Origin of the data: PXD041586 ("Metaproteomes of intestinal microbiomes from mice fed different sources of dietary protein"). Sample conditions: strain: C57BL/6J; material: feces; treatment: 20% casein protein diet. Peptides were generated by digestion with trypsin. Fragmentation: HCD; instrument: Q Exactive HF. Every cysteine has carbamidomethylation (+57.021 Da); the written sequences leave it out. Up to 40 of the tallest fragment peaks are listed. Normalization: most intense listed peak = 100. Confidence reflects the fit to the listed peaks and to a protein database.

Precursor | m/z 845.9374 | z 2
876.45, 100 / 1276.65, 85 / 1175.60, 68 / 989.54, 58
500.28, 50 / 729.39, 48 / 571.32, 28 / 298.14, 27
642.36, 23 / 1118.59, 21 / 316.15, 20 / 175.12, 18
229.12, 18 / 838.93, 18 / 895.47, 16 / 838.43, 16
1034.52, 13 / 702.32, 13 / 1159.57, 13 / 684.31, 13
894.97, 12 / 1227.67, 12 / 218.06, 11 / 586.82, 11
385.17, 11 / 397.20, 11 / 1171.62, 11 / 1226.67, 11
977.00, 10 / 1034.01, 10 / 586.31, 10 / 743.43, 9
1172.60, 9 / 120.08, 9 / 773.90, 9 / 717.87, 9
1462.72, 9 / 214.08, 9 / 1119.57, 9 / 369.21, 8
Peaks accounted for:
m/z 175.12: y1
m/z 500.28: y4
m/z 571.32: y5
m/z 642.36: y6
m/z 729.39: y7
m/z 876.45: y8
m/z 989.54: y9
m/z 1118.59: y10
m/z 1175.60: y11
m/z 1276.65: y12
m/z 229.12: b2
m/z 316.15: b3
m/z 298.14: b3-H2O
m/z 397.20: b4-H2O
m/z 684.31: b7-H2O
m/z 120.08: immonium F
Ranking:
1) IDSVTGEIFSAAPLDR, probability 99%
Elemental formula: C74H119N19O26
Calculated monoisotopic mass: 1689.8574 Da
Matched intensity: 69%
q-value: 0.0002
Source protein: Cadherin-17 (Cdh17, Q9R100)
Neutral mass: 1689.860 Da
Residues the ladder does not order: I1-D2, P13-D15